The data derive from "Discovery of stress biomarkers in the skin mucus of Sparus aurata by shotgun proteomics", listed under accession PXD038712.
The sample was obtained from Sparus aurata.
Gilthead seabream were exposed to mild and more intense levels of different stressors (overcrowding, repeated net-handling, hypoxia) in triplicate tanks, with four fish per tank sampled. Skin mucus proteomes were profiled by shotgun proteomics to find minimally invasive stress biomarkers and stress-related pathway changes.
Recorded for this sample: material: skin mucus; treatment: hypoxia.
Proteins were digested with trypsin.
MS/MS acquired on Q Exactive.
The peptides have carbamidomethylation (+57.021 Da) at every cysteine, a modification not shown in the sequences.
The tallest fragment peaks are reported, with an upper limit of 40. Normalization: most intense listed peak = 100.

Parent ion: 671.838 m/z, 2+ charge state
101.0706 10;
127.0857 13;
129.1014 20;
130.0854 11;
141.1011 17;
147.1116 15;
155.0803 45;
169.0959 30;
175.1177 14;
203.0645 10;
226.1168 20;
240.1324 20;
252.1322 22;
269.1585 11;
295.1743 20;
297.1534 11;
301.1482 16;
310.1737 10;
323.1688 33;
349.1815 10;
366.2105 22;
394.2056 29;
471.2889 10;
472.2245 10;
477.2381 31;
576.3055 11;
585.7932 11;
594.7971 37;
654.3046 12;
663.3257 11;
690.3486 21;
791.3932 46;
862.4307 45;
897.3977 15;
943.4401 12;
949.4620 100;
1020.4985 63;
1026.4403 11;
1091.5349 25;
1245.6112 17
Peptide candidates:
#1 NSVVHLDSQESK (probable)
Elemental formula: C55H91N17O22
Calculated mass: 1341.6525 Da
Share of listed intensity explained: 12%
Bond coverage: 3 of 11
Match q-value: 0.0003
Source protein: Nipsnap homolog 3A (C. elegans) (NIPSNAP3B, A0A671TW62)
Position in protein: 228-239
Organism: Sparus aurata
Ions assigned: 129.1014 y(1)-H2O, 301.1482 b(3), 147.1116 y(1), 943.4401 y(8), 130.0854 y(1)-NH3, 663.3257 p-NH3^2+, 101.0706 imm(Q), 472.2245 y(8)^2+